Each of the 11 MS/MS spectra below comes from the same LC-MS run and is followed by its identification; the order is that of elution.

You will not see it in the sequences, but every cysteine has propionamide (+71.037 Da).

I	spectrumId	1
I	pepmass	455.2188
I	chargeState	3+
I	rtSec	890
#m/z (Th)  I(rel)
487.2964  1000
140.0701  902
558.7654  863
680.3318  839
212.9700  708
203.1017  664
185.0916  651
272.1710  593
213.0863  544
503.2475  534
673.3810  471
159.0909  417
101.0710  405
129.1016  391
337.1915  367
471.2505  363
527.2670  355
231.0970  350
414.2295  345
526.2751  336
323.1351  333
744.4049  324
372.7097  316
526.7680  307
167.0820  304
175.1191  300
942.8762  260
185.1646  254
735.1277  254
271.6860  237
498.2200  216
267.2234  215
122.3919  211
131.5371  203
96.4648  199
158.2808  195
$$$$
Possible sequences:
* ETQNM(ox)AWSKPR (99%)
Cleavages seen: 7 of 10
Ion assignments: 101.0710 imm Q; 159.0909 imm W; 175.1191 y1; 203.1017 a2; 213.0863 b2-H2O; 231.0970 b2; 272.1710 y2; 337.1915 y5^2+; 372.7097 y6^2+; 471.2505 y8-CH4SO^2+; 487.2964 y4; 503.2475 y8^2+; 558.7654 y9-NH3^2+; 673.3810 y5

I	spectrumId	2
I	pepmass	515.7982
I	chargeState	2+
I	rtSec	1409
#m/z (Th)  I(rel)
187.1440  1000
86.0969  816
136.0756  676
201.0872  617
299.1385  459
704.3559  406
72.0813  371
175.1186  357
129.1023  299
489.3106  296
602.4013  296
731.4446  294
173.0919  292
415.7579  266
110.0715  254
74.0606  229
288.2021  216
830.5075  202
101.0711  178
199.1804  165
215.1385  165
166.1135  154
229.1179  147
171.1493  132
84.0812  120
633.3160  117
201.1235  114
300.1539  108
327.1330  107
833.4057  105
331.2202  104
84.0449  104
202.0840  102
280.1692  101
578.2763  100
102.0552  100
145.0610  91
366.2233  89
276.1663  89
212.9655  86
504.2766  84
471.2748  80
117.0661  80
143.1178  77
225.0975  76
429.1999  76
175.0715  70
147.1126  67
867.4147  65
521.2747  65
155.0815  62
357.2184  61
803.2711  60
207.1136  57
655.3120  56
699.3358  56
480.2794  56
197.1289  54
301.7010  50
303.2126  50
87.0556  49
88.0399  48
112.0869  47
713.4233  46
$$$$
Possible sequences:
* AEVELSVKR (99%)
Cleavages seen: 7 of 8
Ion assignments: 72.0813 imm V; 84.0449 imm E-H2O; 84.0812 imm K-NH3; 86.0969 imm L/I; 102.0552 imm E; 112.0869 imm R-NH3; 173.0919 a2; 175.1186 y1; 201.0872 b2; 300.1539 b3; 301.7010 y5^2+; 303.2126 y2; 357.2184 y6-H2O^2+; 366.2233 y6^2+; 415.7579 y7^2+; 429.1999 b4; 471.2748 y8-H2O^2+; 480.2794 y8^2+; 489.3106 y4; 602.4013 y5; 713.4233 y6-H2O; 731.4446 y6; 830.5075 y7

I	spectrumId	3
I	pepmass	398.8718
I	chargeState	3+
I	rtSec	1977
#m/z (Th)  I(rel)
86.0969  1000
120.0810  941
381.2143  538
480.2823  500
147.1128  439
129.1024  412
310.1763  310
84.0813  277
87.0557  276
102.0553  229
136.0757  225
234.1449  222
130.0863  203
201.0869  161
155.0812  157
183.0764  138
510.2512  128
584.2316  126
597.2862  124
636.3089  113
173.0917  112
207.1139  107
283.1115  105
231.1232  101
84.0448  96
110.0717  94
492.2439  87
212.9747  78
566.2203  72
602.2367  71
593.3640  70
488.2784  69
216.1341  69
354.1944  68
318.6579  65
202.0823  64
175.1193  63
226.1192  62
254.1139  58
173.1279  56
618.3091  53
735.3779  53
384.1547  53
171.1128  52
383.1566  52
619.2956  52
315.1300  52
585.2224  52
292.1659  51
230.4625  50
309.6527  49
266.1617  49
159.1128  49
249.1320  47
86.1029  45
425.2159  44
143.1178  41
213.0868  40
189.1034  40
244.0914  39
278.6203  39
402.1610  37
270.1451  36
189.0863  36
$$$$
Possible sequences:
* EAAENSLVAYK (99%)
Cleavages seen: 6 of 10
Ion assignments: 84.0448 imm E-H2O; 84.0813 imm K-NH3; 86.0969 imm L/I; 87.0557 imm N; 102.0553 a1; 129.1024 y1-H2O; 130.0863 y1-NH3; 136.0757 imm Y; 143.1178 internal VA-CO; 147.1128 y1; 171.1128 internal VA; 173.0917 a2; 183.0764 b2-H2O; 201.0869 b2; 202.0823 internal NS; 244.0914 internal EN; 254.1139 b3-H2O; 292.1659 y2-H2O; 310.1763 y2; 315.1300 internal AEN; 381.2143 y3; 383.1566 b4-H2O; 402.1610 internal AENS; 480.2823 y4; 584.2316 b6-H2O; 593.3640 y5; 602.2367 b6

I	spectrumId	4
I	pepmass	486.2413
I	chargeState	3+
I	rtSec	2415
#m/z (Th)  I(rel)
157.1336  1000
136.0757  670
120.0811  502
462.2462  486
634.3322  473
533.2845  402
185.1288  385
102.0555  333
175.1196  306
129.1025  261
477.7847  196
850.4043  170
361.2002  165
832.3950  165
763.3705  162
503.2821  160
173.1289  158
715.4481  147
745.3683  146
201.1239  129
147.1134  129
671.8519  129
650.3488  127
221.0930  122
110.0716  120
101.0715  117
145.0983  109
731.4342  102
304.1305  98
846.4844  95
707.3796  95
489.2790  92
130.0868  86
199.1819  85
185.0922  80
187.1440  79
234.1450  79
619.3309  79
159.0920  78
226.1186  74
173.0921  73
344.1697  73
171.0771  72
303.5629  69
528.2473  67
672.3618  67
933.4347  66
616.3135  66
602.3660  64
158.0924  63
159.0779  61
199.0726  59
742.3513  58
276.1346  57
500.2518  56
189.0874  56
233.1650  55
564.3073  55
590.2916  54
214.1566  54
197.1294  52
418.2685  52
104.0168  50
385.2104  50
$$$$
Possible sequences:
* ALYGTTSETATWR (99%)
Cleavages seen: 8 of 12
Ion assignments: 102.0555 imm E; 136.0757 imm Y; 145.0983 internal TA-CO; 157.1336 a2; 158.0924 y1-NH3; 159.0779 internal GT; 159.0920 imm W; 171.0771 internal TS-H2O; 173.0921 internal TA; 175.1196 y1; 185.1288 b2; 189.0874 internal TS; 221.0930 internal YG; 344.1697 y2-NH3; 361.2002 y2; 462.2462 y3; 533.2845 y4; 634.3322 y5; 745.3683 y6-H2O; 763.3705 y6; 832.3950 y7-H2O; 850.4043 y7; 933.4347 y8-H2O

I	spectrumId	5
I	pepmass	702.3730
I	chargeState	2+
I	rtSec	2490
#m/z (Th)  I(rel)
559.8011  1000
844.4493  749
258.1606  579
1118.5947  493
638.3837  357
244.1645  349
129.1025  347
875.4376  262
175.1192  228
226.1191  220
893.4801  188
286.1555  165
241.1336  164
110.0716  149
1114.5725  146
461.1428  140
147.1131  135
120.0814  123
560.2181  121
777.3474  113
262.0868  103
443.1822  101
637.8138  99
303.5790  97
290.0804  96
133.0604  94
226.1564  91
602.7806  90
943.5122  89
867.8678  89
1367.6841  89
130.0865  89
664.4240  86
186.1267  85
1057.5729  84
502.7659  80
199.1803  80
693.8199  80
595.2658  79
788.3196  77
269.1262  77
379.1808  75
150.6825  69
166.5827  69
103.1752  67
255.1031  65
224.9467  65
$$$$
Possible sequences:
* WVPQNDLLGHPK (90%)
Cleavages seen: 5 of 11
Ion assignments: 110.0716 imm H; 129.1025 y1-H2O; 130.0865 y1-NH3; 147.1131 y1; 226.1564 y2-H2O; 244.1645 y2; 258.1606 a2; 286.1555 b2; 502.7659 y9-NH3^2+; 559.8011 y10^2+; 664.4240 y6; 893.4801 y8; 1118.5947 y10

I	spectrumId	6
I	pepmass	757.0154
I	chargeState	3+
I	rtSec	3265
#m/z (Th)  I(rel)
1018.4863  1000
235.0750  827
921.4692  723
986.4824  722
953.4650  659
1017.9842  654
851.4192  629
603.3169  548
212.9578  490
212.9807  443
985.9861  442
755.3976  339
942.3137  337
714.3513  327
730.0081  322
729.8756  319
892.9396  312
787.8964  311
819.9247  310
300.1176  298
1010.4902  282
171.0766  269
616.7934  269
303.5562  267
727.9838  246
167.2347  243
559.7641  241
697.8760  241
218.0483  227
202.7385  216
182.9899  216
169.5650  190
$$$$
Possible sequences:
* SM(ox)EGFQDLLNM(ox)RPDQSNVR (90%)
Cleavages seen: 6 of 18
Ion assignments: 171.0766 b2-CH4SO; 235.0750 b2; 300.1176 b3-CH4SO; 603.3169 y5; 616.7934 y10^2+; 697.8760 y12-CH4SO^2+; 729.8756 y12^2+; 851.4192 y14^2+; 921.4692 y16-CH4SO^2+; 953.4650 y16^2+; 985.9861 y17-CH4SO^2+; 986.4824 y17-CH4SO^2+ iso1; 1017.9842 y17^2+; 1018.4863 y17^2+ iso1

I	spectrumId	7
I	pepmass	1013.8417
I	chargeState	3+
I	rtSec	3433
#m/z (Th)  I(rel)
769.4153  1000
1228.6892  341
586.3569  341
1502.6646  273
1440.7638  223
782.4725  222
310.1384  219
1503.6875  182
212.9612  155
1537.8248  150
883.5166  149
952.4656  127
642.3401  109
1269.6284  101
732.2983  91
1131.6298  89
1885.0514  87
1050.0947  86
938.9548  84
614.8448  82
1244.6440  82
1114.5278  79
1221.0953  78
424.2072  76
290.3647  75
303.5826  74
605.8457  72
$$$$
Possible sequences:
* SNCDQLEKPSVETPPDPTFTPVPIQTK (90%)
Cleavages seen: 8 of 26
Ion assignments: 310.1384 internal PPD; 586.3569 y5; 605.8457 y11-H2O^2+; 614.8448 y11^2+; 732.2983 b6; 769.4153 y14^2+; 782.4725 y7; 883.5166 y8; 1131.6298 y10; 1228.6892 y11; 1440.7638 y13; 1502.6646 b13; 1537.8248 y14

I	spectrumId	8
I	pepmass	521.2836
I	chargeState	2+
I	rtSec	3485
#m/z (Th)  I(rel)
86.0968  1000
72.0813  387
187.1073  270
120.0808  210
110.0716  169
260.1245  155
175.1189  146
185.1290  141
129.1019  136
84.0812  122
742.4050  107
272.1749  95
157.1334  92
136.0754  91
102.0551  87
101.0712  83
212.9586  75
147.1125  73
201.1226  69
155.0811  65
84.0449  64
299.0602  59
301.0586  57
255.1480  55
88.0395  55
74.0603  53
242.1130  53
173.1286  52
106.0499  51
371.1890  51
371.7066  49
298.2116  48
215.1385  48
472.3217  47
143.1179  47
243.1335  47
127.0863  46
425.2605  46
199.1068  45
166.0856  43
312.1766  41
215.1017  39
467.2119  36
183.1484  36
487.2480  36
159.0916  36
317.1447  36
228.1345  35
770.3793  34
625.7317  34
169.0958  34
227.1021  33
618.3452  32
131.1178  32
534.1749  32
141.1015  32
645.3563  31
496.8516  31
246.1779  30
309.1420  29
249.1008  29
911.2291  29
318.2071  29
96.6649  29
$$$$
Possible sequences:
* ALLEQLGGPGS (99%)
Cleavages seen: 6 of 10
Ion assignments: 84.0449 imm E-H2O; 86.0968 imm L/I; 88.0395 y1-H2O; 101.0712 imm Q; 102.0551 imm E; 106.0499 y1; 157.1334 a2; 185.1290 b2; 228.1345 internal LGG; 242.1130 y3-H2O; 260.1245 y3; 298.2116 b3; 317.1447 y4; 371.1890 internal LEQ; 487.2480 y6

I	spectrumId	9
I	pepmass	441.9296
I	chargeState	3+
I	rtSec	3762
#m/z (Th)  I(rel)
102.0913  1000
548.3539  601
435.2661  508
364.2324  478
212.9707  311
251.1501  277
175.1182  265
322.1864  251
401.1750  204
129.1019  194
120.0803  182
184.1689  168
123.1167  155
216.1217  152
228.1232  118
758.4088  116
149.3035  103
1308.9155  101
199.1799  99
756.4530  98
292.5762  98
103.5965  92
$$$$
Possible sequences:
* IHIPESVLIFR (99%)
Cleavages seen: 6 of 10
Ion assignments: 120.0803 imm F; 175.1182 y1; 251.1501 b2; 322.1864 y2; 364.2324 b3; 435.2661 y3; 548.3539 y4

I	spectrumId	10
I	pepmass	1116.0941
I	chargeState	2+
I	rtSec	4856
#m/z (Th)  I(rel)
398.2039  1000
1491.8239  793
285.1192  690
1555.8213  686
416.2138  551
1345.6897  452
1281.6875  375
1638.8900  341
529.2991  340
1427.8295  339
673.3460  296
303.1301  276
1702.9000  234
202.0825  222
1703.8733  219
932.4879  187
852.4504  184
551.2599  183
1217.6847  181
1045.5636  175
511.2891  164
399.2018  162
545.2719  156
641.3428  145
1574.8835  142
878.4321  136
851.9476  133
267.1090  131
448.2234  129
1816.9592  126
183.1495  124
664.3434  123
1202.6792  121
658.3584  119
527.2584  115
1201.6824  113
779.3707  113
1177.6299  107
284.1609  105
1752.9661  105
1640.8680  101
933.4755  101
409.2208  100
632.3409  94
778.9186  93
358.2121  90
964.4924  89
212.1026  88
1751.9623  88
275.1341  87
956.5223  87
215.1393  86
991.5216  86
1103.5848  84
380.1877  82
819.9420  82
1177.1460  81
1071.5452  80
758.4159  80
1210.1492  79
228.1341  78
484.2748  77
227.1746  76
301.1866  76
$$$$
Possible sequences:
* NSTIIFPLPIDM(ox)LQAIM(ox)GPK (90%)
Cleavages seen: 9 of 19
Ion assignments: 202.0825 b2; 215.1393 internal TI; 227.1746 internal II; 275.1341 a3; 284.1609 y3-NH3; 285.1192 b3-H2O; 301.1866 y3; 303.1301 b3; 358.2121 internal IFP; 398.2039 b4-H2O; 416.2138 b4; 448.2234 y4; 511.2891 b5-H2O; 529.2991 b5; 632.3409 y6; 641.3428 y12-CH4SO^2+; 658.3584 b6-H2O; 664.3434 y12-H2O^2+; 673.3460 y12^2+; 851.9476 y15^2+; 852.4504 y15^2+ iso1; 956.5223 y17-NH3^2+; 1071.5452 y10-CH4SO; 1281.6875 y12-CH4SO; 1345.6897 y12; 1491.8239 y14-CH4SO; 1555.8213 y14; 1638.8900 y15-CH4SO; 1702.9000 y15

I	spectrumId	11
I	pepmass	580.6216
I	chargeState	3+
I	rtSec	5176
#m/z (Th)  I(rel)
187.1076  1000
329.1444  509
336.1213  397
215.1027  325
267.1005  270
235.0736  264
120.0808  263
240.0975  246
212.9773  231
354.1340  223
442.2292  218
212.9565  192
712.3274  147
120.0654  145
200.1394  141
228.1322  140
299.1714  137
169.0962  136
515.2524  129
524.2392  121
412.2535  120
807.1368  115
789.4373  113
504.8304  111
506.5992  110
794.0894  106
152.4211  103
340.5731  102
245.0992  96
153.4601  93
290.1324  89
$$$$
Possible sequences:
* DVNLASFIEQVAVSM(ox)T (90%)
Cleavages seen: 7 of 15
Ion assignments: 120.0654 y1; 120.0808 imm F; 187.1076 a2; 200.1394 internal NL-CO; 215.1027 b2; 228.1322 internal NL; 235.0736 internal SM(ox); 267.1005 y2; 290.1324 y3-CH4SO; 299.1714 internal NLA; 329.1444 b3; 336.1213 y3-H2O; 354.1340 y3; 442.2292 b4; 524.2392 y5

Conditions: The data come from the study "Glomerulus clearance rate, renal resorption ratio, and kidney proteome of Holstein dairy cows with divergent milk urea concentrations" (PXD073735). The analysed material came from Bos taurus. Experimental condition: strain: German Holstein; material: kidney cortex and medulla; medium: total mixed ration, 15% crude protein. Peptides were generated by digestion with trypsin. Acquisition instrument: Q Exactive HF.